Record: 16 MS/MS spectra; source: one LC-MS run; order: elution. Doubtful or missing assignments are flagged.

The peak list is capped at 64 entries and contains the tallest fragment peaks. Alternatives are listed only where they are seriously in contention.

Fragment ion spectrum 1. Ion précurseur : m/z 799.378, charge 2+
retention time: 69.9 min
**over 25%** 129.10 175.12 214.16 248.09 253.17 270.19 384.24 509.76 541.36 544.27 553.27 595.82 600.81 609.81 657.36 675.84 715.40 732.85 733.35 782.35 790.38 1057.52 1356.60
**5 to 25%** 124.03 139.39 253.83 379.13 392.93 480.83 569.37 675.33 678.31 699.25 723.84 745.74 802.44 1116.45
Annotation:
248.09 y2
253.17 b2-17
270.19 b2
379.13 y3
384.24 b3
509.76 b9(2+)
544.27 b10-18(2+)
553.27 b10(2+)
600.81 b11-18(2+)
609.81 b11(2+)
675.33 b12(2+)
675.84 b12(2+)+i
715.40 b6
723.84 b13-18(2+)
732.85 b13(2+)
733.35 b13(2+)+i
802.44 b7
Shortlist: {"LRNPPHSSESLMDN with an M+1 precursor": "99%"}

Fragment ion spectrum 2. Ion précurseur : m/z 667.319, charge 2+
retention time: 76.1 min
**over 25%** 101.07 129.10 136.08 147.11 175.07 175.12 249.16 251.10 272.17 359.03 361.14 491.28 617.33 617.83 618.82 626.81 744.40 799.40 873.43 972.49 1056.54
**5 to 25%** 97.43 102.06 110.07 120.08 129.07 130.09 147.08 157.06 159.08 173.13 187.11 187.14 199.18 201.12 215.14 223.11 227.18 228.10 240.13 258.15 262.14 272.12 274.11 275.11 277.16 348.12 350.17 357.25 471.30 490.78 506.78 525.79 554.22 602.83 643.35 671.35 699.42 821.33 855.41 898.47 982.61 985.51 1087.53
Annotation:
102.06 immonium E
129.10 y1-18
130.09 y1-17
147.08 a2
147.11 y1
157.06 b2-18
175.07 b2
228.10 b3-18
274.11 SAD internal
357.25 y3
361.14 b4
471.30 y4
643.35 y6
744.40 y7
873.43 y8
1087.53 y10
Shortlist: {"SSADVETGDNPLK with an M+1 precursor": "99%"}

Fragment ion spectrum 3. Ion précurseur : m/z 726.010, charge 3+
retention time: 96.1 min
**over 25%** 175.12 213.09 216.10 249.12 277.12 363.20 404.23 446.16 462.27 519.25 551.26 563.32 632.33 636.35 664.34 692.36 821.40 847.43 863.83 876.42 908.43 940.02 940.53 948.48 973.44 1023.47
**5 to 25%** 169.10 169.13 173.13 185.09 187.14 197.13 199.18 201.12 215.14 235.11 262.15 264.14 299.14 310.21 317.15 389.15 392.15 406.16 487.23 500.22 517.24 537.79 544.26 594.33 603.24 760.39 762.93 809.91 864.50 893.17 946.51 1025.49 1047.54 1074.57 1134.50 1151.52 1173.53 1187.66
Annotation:
175.12 y1
262.15 y2
363.20 y3
462.27 y4
551.26 b5
563.32 y5
603.24 PDFQD internal
636.35 a6
664.34 b6
692.36 y6
821.40 y7
876.42 b8
908.43 y8
1151.52 y10
Shortlist: {"GIHDQLPDFQDSEETVTSR with an M+2 precursor": "99%"}

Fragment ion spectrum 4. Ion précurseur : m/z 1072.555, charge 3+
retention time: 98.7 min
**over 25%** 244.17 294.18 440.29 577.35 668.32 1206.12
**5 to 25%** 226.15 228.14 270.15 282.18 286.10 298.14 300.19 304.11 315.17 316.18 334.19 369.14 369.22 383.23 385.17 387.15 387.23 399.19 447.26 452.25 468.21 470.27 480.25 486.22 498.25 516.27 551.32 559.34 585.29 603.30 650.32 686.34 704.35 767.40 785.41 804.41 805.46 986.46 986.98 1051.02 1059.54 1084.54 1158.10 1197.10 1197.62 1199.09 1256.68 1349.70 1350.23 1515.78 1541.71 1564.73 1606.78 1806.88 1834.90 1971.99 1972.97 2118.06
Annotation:
226.15 y2-18
228.14 LGG internal
244.17 y2
282.18 b3-18
286.10 SES-18 internal
294.18 VPP internal
300.19 b3
304.11 SES internal
315.17 GKE internal
334.19 HPV internal
369.14 EEQ-18 internal
369.22 b4-18
387.15 EEQ internal
387.23 b4
440.29 y4
498.25 b5-18
516.27 b5
577.35 y5
585.29 b6-18
603.30 b6
686.34 b7-18
704.35 b7
785.41 b8-18
805.46 y7
1051.02 y20-17(2+)
1059.54 y20(2+)
1197.10 y23-18(2+)
1197.62 y23-17(2+)
1206.12 y23(2+)
1349.70 y26(2+)
1564.73 y14
1806.88 y17
2118.06 y20
Shortlist: {"SLVSESTVPPVPTLGGKEEQGNSDLDHPVPK with an M+2 precursor": "90%"}

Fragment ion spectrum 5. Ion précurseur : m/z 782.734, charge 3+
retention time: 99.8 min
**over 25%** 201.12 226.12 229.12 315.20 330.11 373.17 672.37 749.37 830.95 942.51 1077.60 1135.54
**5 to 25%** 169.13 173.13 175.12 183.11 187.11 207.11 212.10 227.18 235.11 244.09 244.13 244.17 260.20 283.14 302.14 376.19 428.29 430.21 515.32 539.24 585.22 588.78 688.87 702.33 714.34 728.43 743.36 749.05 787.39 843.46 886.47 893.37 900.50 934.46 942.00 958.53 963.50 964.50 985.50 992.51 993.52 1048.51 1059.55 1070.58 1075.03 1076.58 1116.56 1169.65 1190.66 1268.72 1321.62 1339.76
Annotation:
201.12 a2
229.12 b2
315.20 y3
376.19 b3
428.29 y4
515.32 y5
539.24 b10(2+)
588.78 b11(2+)
702.33 b13(2+)
728.43 y7
743.36 b14-17(2+)
843.46 y8
942.00 y18(2+)
985.50 y19(2+)
1070.58 y10
1116.56 y21(2+)
1169.65 y11
1268.72 y12
1339.76 y13
Shortlist: {"IDFSPDGHHAVVQVDNVSLPAK with an M+1 precursor": "99%"}

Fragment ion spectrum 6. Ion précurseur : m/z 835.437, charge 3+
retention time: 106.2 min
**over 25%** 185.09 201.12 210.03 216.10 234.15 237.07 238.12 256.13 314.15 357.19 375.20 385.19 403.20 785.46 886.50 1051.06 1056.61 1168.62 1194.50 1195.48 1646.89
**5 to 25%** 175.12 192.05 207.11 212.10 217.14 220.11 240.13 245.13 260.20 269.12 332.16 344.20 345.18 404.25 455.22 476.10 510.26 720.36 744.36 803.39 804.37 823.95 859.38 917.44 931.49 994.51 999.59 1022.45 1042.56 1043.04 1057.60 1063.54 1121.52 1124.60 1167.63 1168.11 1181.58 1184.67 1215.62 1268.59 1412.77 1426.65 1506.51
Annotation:
185.09 PS internal
201.12 SL internal
212.10 PN internal
216.10 SQ internal
238.12 b3-18
240.13 PAA internal
256.13 b3
260.20 y2
269.12 PNG internal
314.15 PSF-18 internal
332.16 PSF internal
375.20 a4
385.19 b4-18
403.20 b4
404.25 y4
455.22 PAASQ internal
744.36 b15-17(2+)
785.46 y8
823.95 y16(2+)
886.50 y9
931.49 y18(2+)
999.59 y10
1051.06 y21(2+)
1056.61 y11
1124.60 y22(2+)
1167.63 y12-17
1168.11 y23(2+)
1168.62 y23(2+)+i
1184.67 y12
1412.77 y14
1646.89 y16
Shortlist: {"APSFPAASQPHDIQGITPNGLGSLK with an M+1 precursor": "99%"}

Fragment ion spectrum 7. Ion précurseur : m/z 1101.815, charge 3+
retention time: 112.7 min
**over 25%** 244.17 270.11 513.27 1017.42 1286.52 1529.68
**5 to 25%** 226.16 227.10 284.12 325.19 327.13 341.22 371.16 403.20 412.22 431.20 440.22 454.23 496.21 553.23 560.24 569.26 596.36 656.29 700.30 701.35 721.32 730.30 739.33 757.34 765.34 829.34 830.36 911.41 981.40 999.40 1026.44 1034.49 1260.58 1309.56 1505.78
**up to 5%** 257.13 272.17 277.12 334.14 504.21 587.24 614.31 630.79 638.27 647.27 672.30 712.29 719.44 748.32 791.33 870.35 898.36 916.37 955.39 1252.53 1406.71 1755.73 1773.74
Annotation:
226.16 y2-18
227.10 PE internal
244.17 y2
270.11 b3
277.12 FE internal
284.12 PEG internal
325.19 PGGL internal
327.13 b4
334.14 EGF internal
371.16 TPGD internal
412.22 a5
431.20 PEGF internal
440.22 b5
454.23 PGGLE internal
496.21 PGDPE internal
513.27 y5
553.23 PGDPEG internal
560.24 PEGFE internal
569.26 b6
614.31 y6
630.79 y12(2+)
638.27 b7-18
647.27 PEGFES internal
656.29 b7
701.35 y7
739.33 b8-18
757.34 b8
765.34 y15(2+)
911.41 b10
1026.44 b11
1034.49 y10
1252.53 b13
1260.58 y12
1309.56 b14
1529.68 y15
1755.73 b18-18
1773.74 b18
Shortlist: {"DPGGLESTPGDPEGFESTPGDPEGFESTPGDPK with an M+1 precursor": "99%"}

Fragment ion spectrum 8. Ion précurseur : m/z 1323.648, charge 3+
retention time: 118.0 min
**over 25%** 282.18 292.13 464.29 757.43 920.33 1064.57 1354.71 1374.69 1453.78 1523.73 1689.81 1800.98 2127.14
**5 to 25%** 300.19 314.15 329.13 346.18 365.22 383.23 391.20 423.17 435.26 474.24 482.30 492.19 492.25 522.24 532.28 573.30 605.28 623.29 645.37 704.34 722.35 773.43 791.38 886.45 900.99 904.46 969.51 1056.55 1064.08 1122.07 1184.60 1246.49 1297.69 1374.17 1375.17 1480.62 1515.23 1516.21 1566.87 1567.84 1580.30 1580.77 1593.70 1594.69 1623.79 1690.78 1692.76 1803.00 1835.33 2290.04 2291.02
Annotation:
282.18 b3-18
292.13 YQ internal
300.19 b3
391.20 VYQ internal
423.17 YQM internal
492.25 TVYQ internal
522.24 VYQM internal
573.30 b5-18
704.34 b6-18
722.35 b6
757.43 y7
791.38 b7-18
900.99 y17(2+)
904.46 b8-18
969.51 y9
1056.55 y10
1064.08 y20(2+)
1064.57 y20(2+)+i
1184.60 y11
1297.69 y12
1354.71 y13
1374.17 y26(2+)
1453.78 y14
1515.23 y29-17(2+)
1523.73 y29(2+)
1566.87 y15
1623.79 y31(2+)
1800.98 y17
2127.14 y20
Shortlist: {"VTVYQMSLPSDSTGMEDPTQPHIVGIQSPDQQAALAR with an M+1 precursor": "90%"}

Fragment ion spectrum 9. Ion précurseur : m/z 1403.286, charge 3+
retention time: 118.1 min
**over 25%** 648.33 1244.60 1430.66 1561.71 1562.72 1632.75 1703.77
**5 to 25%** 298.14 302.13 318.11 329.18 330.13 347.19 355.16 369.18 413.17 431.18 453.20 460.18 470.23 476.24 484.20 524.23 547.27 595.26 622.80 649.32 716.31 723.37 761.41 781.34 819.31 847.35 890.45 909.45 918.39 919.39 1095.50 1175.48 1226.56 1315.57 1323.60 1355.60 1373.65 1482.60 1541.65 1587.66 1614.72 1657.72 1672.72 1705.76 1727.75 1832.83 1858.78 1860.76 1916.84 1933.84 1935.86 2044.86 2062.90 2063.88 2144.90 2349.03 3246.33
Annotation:
298.14 PEA internal
302.13 TEA internal
318.11 GEM internal
329.18 y3-18
330.13 AEE internal
347.19 y3
355.16 PEQ internal
369.18 PEAA internal
413.17 b4
431.18 ETEA internal
453.20 EPEP internal
476.24 y4
484.20 EPEQ internal
547.27 y5
622.80 y11(2+)
648.33 y6
761.41 y7
781.34 b8
890.45 y8
1095.50 b11
1244.60 y11
1373.65 y12
1430.66 y13
1561.71 y14
1562.72 y14+i
1614.72 y15-18
1632.75 y15
1703.77 y16
1727.75 b17
1832.83 y17
1858.78 b18
1916.84 y18-17
2044.86 b20
2062.90 y19
Shortlist: {"GEPEPEAAKGEMETEAAMGEVETEAAMGEPEQEITAEEAK with an M+2 precursor": "99%"}

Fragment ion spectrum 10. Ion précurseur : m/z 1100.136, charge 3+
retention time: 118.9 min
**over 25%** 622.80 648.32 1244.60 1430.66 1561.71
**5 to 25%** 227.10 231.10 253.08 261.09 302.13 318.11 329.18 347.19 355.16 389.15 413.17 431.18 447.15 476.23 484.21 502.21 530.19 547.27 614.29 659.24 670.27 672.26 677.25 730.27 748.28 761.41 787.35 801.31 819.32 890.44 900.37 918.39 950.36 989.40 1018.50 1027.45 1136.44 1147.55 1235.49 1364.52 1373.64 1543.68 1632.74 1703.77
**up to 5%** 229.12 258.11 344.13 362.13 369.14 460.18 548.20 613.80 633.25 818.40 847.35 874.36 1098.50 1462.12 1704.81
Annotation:
227.10 EP internal
229.12 EV internal
231.10 ET internal
258.11 EQ internal
261.09 EM internal
302.13 TEA internal
318.11 b3
329.18 y3-18
344.13 MET-18 internal
347.19 y3
355.16 PEQ internal
362.13 MET internal
389.15 AMGE internal
413.17 GEPE internal
431.18 ETEA internal
447.15 b4
476.23 y4
484.21 EPEQ internal
530.19 b5-18
547.27 y5
548.20 b5
613.80 y11-18(2+)
614.29 y11-17(2+)
622.80 y11(2+)
648.32 y6
659.24 b6-18
677.25 b6
730.27 b7-18
748.28 b7
761.41 y7
801.31 b8-18
819.32 b8
890.44 y8
950.36 b9
1018.50 y9
1147.55 y10
1235.49 b12
1244.60 y11
1364.52 b13
1373.64 y12
1430.66 y13
1543.68 y14-18
1561.71 y14
1632.74 y15
1703.77 y16
Shortlist: {"GEMETEAAMGEVETEAAMGEPEQEITAEEAK with an M+1 precursor": "99%"}

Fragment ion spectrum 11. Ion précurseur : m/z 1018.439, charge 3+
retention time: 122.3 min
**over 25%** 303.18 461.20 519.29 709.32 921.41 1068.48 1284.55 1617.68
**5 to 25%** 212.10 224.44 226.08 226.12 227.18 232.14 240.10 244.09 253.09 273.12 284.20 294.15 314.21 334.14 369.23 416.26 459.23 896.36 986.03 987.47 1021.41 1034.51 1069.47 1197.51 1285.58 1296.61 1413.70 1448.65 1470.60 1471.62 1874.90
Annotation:
212.10 NP internal
232.14 y2
273.12 b3
303.18 y3
334.14 FDA internal
459.23 PVFD internal
461.20 y8(2+)
709.32 y6
921.41 y8
1021.41 b10-17
1068.48 y9
1197.51 y10
1284.55 y11
1470.60 y13
1617.68 y14
Shortlist: {"GSQMSTDTMVSNPVFDASEFPDNYEAGR with an M+1 precursor": "80%", "GSQMSTDTMVSN[Deamidated]PVFDASEFPDNYEAGR": "5%"}

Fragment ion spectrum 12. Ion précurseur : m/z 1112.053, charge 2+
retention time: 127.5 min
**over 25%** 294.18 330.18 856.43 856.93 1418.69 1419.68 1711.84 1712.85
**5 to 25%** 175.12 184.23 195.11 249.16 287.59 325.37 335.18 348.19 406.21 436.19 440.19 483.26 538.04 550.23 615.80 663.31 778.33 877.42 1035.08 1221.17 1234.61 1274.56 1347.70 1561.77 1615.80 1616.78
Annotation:
294.18 PPV internal
330.18 b3-18
335.18 y3
348.19 b3
406.21 y4
856.43 y16(2+)
856.93 y16(2+)+i
1418.69 y13
1419.68 y13+i
1711.84 y16
1712.85 y16+i
Shortlist: {"FSLYPPVPGQESSLQWAGMK with an M+1 precursor": "30%", "FSLYPPVPGQ[Deamidated]ESSLQWAGMK": "30%", "FSLYPPVPGQESSLQ[Deamidated]WAGMK": "25%"}

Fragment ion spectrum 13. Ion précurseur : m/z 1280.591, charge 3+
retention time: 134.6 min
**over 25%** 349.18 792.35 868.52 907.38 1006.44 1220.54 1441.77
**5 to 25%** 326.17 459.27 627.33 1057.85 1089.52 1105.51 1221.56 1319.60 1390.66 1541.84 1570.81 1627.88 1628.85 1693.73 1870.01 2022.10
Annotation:
326.17 PLD internal
349.18 y3
792.35 y7
868.52 b8
907.38 y8
1006.44 y9
1105.51 y10
1220.54 y11
1319.60 y12
1390.66 y13
1693.73 y16
Shortlist: {"KLSSEPLLPLDEEAVDMDYGDMAVDVVDGEQESSR with an M+1 precursor": "90%"}

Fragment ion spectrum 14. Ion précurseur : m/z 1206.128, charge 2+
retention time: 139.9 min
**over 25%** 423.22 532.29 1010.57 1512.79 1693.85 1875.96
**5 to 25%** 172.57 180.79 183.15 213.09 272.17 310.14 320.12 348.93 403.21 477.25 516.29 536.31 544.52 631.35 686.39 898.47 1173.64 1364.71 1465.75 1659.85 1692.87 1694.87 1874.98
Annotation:
213.09 b2
310.14 b3
403.21 y4
423.22 b4
516.29 y5
536.31 b5
686.39 y7
898.47 b8
1010.57 y10
1173.64 y11
1512.79 y15
1659.85 y16
Shortlist: {"DPPLLSQFPGGQYPLNGILGGNR with an M+1 precursor": "95%"}

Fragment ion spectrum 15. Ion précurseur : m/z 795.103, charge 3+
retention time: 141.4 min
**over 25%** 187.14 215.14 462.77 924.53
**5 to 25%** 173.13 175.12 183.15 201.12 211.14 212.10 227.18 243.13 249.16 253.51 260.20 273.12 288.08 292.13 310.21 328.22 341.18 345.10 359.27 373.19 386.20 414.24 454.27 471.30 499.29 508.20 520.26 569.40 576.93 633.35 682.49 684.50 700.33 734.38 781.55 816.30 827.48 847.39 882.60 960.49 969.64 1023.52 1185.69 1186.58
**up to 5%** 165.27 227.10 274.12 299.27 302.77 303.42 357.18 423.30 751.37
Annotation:
175.12 y1
273.12 b3
373.19 PFQ internal
386.20 b4
414.24 y7(2+)
462.77 y8(2+)
471.30 a5
499.29 b5
520.26 PFQF internal
700.33 PETPFQ internal
827.48 y7
924.53 y8
Shortlist: {"SGQLLPETPFQFIPPNTLNLR with an M+1 precursor": "90%"}

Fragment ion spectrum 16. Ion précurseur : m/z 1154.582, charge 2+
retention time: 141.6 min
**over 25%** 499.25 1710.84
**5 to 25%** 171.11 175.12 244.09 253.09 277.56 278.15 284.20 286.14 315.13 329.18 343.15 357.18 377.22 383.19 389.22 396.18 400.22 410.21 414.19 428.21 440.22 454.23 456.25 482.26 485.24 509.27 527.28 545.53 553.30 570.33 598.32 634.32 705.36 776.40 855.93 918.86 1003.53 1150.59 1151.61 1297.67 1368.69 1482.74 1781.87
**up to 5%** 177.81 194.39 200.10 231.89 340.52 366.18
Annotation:
171.11 b2
200.10 AQ internal
244.09 AGD internal
278.15 y2
286.14 GDL internal
315.13 AAGD internal
343.15 PMN internal
357.18 QEV internal
377.22 y3
396.18 b5-18
428.21 AQEV internal
509.27 b6-18
527.28 b6
570.33 a7
598.32 b7
634.32 y5
705.36 y6
776.40 y7
855.93 y16(2+)
1003.53 y10
1150.59 y11
1297.67 y12
1368.69 y13
1482.74 y14
1710.84 y16
1781.87 y17
Shortlist: {"VAAGDLAPMNAFFGGLAAQEVMK": "99%"}

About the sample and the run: The sample was taken from Mus musculus. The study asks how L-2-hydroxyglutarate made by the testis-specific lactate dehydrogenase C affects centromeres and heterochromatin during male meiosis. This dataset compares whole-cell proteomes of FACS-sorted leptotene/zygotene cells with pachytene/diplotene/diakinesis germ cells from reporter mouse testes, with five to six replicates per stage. The sample was digested using trypsin. Setup: Q Exactive Plus, HCD.